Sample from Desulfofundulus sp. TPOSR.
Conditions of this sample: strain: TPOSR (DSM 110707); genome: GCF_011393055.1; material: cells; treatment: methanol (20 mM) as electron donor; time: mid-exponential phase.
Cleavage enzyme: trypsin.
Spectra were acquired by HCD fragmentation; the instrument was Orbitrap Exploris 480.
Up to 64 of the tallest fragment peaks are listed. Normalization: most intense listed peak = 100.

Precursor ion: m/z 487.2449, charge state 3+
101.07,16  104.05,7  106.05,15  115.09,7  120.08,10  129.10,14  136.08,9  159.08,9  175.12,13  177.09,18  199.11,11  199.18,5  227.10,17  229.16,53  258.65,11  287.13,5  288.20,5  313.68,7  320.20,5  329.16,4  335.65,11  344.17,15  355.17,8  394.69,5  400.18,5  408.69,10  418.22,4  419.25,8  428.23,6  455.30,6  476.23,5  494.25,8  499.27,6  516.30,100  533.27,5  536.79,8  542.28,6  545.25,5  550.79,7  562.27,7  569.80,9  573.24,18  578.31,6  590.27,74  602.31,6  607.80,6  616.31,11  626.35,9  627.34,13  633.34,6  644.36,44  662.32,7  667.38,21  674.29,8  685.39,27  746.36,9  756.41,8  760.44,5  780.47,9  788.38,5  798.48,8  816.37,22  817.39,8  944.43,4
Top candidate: GDRFNPEQPMLR 0.99
Modifications: none | Formula: C62H98N20O19S | Error: +6.2 ppm | Bond coverage: 9 of 11 | From protein: FecR family protein (SAMN02745219_00178, A0A1M6AKB5) | Residues: 196-207 | Measured neutral mass: 1458.713 Da | Termini: one end was not made by the enzyme | Order taken from the database: G1-R3
What each peak is:
mz,ion
101.07,Q immonium
104.05,M immonium
120.08,F immonium
175.12,y1
199.11,int PE-CO
227.10,int PE
258.65,y4++
287.13,b5-NH3++
288.20,y2
329.16,b3
335.65,b6-NH3++
344.17,b6++
400.18,b7-NH3++
408.69,b7++
419.25,y3
476.23,b4
499.27,y4-NH3
516.30,y4
562.27,a5
573.24,b5-NH3
590.27,b5
627.34,y5-NH3
644.36,y5
816.37,b7
944.43,b8